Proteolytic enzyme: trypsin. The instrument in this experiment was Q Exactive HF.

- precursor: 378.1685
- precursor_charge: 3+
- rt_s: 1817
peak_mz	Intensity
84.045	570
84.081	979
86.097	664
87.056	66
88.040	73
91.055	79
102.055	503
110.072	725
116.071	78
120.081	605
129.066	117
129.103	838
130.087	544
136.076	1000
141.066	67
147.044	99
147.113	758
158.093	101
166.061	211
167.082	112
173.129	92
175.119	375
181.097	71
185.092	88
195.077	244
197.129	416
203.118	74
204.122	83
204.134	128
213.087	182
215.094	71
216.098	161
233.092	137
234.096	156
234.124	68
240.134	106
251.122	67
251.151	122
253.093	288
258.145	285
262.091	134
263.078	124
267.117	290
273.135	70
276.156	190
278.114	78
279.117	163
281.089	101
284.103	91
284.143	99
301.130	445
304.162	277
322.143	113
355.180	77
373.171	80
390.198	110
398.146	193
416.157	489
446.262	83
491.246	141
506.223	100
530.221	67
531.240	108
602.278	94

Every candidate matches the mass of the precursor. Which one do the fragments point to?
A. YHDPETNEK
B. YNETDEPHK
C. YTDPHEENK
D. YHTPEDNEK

A, which is YHDPETNEK. Matched b and y ions by option: 6 for A, 2 for B, 2 for C and 4 for D.

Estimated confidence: high, 99%
Explained peaks: 84.045 Imm-E-H2O; 84.081 Imm-K-NH3; 87.056 Imm-N; 88.040 Imm-D; 102.055 Imm-E; 110.072 Imm-H; 129.103 y1-H2O+; 130.087 y1-NH3+; 136.076 Imm-Y; 147.113 y1+; 258.145 y2-H2O+; 273.135 a2+; 276.156 y2+; 301.130 b2+; 373.171 y3-NH3+; 390.198 y3+; 398.146 b3-H2O+; 416.157 b3+; 491.246 y4+; 602.278 y5-H2O+